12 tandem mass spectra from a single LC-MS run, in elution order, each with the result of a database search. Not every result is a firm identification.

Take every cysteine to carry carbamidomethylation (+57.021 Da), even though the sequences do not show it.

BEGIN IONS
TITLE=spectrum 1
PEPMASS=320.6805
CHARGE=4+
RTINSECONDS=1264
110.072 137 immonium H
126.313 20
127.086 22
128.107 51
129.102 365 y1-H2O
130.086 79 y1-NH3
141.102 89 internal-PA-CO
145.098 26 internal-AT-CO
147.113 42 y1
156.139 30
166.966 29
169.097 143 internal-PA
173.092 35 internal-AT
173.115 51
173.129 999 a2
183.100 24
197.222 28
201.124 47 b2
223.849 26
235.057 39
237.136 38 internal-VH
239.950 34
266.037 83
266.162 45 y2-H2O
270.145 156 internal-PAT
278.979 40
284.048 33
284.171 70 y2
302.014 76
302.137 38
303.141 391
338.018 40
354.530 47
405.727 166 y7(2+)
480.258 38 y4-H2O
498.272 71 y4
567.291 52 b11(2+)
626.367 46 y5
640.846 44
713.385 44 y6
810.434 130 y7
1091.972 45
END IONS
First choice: SLPATPSKDVHK
Match confidence: 0.99

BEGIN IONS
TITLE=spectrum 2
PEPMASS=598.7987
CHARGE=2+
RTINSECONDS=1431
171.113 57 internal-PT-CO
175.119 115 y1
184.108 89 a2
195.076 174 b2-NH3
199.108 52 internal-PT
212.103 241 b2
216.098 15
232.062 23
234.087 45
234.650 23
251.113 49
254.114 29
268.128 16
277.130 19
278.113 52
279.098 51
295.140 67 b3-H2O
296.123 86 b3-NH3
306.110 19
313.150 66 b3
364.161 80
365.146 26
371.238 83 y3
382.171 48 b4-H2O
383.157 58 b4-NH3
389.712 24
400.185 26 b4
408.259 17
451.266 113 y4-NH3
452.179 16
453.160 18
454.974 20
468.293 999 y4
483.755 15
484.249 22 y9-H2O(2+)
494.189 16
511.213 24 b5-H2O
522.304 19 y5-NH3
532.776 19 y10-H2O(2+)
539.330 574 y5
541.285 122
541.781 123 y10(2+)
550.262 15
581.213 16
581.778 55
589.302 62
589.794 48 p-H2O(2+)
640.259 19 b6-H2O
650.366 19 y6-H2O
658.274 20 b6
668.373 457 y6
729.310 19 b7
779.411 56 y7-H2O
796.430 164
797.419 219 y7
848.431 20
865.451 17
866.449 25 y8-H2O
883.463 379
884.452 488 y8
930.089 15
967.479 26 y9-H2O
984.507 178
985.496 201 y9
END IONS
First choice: NPTSQ(+0.98)EAPPVR
Match confidence: 0.99

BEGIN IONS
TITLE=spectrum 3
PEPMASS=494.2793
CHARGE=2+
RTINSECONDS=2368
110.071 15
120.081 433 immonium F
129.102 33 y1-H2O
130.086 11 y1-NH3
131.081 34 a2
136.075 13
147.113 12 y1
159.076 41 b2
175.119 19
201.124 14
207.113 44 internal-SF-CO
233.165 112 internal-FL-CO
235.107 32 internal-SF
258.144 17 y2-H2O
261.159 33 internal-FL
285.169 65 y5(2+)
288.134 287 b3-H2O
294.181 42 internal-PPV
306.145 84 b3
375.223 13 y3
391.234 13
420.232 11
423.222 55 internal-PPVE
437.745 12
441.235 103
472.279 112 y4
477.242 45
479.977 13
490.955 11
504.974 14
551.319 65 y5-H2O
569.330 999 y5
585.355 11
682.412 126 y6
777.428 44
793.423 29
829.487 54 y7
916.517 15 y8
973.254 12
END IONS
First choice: ASFLPPVEK
Match confidence: 0.99

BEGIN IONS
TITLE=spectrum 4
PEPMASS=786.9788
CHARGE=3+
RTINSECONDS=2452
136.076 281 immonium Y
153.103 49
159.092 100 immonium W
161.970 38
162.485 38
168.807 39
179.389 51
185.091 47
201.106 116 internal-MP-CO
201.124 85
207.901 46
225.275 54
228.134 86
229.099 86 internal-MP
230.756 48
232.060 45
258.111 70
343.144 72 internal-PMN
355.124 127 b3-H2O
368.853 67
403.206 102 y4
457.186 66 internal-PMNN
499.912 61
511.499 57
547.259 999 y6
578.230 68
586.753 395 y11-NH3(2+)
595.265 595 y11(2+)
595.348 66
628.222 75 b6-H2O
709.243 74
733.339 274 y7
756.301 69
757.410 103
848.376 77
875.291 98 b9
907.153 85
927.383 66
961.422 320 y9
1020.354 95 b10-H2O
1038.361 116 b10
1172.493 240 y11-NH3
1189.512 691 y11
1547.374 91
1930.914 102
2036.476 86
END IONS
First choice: EDQEGSGGDYMPMNNWGSGNGR selected as M+1
Match confidence: 0.90

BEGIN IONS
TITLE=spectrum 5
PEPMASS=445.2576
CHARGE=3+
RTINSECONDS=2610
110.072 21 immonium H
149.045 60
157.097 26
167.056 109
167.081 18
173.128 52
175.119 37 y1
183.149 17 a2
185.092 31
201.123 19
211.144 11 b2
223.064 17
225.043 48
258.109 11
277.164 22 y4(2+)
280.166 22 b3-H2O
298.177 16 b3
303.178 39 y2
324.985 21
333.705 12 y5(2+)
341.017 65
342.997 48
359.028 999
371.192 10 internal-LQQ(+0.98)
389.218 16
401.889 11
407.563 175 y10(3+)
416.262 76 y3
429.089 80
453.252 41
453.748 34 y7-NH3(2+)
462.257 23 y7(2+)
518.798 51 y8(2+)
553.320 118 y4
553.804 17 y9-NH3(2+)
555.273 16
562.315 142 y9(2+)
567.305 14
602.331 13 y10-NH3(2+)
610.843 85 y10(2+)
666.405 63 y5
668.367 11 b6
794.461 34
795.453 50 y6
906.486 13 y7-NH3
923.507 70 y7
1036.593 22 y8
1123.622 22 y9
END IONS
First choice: IPSLQQ(+0.98)LHLQR
Match confidence: 0.75
Close rivals: IPSLQ(+0.98)QLHLQR - 0.25
The site of the modification is ambiguous.

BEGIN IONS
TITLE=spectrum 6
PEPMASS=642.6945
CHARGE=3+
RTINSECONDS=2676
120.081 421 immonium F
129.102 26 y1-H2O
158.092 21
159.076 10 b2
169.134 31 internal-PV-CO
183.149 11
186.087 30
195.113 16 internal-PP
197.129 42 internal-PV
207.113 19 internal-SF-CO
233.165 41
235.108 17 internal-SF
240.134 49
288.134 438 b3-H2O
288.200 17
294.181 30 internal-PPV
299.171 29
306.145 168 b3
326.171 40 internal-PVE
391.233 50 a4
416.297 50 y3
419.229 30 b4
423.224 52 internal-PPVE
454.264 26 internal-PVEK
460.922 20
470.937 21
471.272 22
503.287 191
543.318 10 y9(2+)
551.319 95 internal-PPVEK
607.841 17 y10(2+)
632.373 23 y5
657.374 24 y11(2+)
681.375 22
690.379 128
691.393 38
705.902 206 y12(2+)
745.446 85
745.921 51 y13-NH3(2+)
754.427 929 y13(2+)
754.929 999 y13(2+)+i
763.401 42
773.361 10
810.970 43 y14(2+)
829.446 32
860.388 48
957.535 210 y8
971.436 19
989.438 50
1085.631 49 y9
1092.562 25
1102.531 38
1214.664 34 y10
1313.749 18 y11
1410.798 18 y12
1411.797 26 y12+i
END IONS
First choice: ASFLPPVEKPDLSELRK
Match confidence: 0.99

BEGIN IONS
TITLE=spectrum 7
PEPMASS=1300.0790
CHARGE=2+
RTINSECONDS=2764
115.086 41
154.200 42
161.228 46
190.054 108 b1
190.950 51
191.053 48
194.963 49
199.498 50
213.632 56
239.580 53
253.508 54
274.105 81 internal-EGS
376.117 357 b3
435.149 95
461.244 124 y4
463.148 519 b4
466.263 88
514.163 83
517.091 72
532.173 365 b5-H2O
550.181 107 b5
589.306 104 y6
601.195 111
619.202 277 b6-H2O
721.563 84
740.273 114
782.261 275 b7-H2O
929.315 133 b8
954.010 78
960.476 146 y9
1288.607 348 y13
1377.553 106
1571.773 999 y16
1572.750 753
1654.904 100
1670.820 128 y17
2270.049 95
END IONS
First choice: (+42.01)-M(+15.99)EGSSSYEVPSVAAADLEEGAGQTR
Match confidence: 0.90

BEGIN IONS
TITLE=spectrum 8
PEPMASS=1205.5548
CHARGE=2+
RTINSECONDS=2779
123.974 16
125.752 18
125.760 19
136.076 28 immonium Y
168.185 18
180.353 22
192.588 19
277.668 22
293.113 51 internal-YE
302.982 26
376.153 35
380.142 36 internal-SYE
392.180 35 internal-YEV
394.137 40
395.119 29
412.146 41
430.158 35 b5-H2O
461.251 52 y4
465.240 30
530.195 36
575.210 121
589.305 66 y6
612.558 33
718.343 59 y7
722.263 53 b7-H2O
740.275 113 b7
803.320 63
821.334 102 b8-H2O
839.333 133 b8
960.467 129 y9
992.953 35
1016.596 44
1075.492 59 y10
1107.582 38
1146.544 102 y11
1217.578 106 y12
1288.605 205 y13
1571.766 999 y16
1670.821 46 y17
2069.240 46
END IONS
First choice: EGSSSYEVPSVAAADLEEGAGQTR
Match confidence: 0.90

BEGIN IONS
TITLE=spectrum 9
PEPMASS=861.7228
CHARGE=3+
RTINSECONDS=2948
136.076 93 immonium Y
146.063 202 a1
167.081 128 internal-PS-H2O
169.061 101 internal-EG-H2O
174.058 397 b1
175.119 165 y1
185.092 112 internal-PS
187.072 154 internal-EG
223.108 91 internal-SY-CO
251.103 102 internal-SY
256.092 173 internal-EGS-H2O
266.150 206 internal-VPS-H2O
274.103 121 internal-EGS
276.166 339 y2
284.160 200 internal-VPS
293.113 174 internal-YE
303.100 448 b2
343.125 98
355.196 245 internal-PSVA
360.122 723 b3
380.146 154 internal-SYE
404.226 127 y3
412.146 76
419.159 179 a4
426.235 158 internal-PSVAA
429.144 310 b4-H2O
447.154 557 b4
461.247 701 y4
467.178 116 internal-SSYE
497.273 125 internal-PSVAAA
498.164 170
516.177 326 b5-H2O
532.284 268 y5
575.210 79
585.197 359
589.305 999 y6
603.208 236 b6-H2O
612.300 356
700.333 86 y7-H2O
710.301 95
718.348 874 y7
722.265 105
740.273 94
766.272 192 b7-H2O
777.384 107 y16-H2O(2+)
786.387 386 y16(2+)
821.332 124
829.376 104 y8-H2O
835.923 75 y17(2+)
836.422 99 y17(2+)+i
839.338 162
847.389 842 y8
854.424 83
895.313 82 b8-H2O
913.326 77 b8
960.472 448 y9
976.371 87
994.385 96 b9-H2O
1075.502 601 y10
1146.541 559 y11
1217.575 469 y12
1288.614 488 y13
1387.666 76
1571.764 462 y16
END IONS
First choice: (+42.01)-MEGSSSYEVPSVAAADLEEGAGQTR
Match confidence: 0.99

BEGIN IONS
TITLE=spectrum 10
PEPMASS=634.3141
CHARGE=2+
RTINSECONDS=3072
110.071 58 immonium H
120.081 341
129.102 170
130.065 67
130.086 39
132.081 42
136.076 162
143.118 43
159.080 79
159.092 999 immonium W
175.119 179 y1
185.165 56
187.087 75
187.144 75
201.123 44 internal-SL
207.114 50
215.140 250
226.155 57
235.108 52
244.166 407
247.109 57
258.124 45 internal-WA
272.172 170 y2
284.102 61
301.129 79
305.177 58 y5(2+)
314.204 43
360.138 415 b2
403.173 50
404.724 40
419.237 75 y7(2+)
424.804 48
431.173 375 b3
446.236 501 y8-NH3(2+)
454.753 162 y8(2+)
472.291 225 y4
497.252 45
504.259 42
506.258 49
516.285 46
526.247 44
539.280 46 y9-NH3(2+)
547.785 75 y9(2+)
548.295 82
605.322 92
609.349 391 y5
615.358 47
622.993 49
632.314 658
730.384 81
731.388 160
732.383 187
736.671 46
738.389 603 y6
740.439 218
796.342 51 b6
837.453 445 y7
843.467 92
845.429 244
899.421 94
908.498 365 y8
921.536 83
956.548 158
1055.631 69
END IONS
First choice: (+42.01)-MWAVEHSLPR
Match confidence: 0.99

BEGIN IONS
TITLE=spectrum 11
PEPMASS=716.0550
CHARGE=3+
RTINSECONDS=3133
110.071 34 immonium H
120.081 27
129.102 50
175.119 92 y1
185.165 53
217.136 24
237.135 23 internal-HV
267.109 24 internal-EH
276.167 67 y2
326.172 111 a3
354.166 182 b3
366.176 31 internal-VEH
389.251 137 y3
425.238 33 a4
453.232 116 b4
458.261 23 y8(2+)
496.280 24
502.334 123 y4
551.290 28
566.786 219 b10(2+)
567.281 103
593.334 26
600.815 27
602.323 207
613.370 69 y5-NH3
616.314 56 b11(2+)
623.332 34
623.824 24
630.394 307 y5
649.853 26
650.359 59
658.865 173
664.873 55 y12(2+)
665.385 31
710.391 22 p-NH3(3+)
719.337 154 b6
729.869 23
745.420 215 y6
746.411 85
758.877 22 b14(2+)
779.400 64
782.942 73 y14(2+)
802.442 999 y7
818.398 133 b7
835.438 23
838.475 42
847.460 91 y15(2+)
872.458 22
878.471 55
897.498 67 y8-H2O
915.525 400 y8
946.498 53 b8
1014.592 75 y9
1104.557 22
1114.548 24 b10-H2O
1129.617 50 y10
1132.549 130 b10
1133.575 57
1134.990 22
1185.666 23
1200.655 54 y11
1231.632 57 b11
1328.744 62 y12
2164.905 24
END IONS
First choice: (-17.03)-QEIVEHVKADVLGDQLLTR
Match confidence: 0.99

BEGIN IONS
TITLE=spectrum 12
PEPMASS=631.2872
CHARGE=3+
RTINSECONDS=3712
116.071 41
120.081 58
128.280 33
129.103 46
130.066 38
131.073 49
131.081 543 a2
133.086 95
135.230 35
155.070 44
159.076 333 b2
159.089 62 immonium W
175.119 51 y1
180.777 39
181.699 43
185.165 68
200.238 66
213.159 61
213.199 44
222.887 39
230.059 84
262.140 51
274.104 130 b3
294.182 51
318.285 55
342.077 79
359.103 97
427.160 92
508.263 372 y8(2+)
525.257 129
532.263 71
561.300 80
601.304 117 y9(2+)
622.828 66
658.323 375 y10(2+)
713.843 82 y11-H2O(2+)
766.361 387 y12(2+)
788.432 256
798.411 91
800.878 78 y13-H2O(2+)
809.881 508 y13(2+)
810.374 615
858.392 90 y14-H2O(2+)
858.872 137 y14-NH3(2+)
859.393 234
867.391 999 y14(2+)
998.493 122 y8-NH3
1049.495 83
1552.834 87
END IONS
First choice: SADSSENWPSEEEIRR
Match confidence: 0.90

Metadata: Sample origin: Homo sapiens. The protease here was trypsin. Fragmented using HCD.